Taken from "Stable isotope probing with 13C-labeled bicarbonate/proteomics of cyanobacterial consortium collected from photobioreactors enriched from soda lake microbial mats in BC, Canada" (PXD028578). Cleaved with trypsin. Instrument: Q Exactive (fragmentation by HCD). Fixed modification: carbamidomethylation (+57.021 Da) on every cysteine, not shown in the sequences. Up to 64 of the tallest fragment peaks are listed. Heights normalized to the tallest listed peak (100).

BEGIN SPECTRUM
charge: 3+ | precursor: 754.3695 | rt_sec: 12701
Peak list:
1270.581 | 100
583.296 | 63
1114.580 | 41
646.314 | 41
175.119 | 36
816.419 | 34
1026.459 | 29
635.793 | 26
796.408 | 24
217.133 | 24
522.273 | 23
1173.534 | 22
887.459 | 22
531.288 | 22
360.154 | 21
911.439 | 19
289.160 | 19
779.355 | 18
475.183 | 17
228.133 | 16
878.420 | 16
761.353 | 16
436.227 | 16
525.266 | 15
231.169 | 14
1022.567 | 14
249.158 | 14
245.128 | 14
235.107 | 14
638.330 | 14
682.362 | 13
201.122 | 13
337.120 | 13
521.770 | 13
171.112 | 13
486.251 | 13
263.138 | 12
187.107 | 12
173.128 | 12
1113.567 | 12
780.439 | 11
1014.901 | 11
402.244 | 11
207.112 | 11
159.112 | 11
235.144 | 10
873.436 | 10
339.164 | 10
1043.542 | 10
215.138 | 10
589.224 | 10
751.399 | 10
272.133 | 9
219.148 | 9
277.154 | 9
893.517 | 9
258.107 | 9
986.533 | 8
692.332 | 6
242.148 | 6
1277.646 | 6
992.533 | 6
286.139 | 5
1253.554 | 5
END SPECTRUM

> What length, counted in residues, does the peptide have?
19 residues long.

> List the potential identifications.
VSFSTEQVLPFDDNVFFNR (99%)

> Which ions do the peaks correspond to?
* 159.112 = a2+
* 175.119 = y1+
* 187.107 = b2+
* 207.112 = int(SF-CO)
* 217.133 = int(PF-CO)
* 228.133 = int(QV)
* 235.107 = int(SF)
* 245.128 = int(PF)
* 258.107 = int(EQ)
* 272.133 = y2-NH3+
* 289.160 = y2+
* 360.154 = int(PFD)
* 436.227 = y3+
* 475.183 = int(PFDD)
* 583.296 = y4+
* 589.224 = int(PFDDN)
* 635.793 = y10++
* 682.362 = y5+
* 692.332 = y11++
* 761.353 = b7-H2O+
* 779.355 = b7+
* 796.408 = y6+
* 878.420 = b8+
* 911.439 = y7+
* 1026.459 = y8+
* 1173.534 = y9+
* 1253.554 = y10-NH3+
* 1270.581 = y10+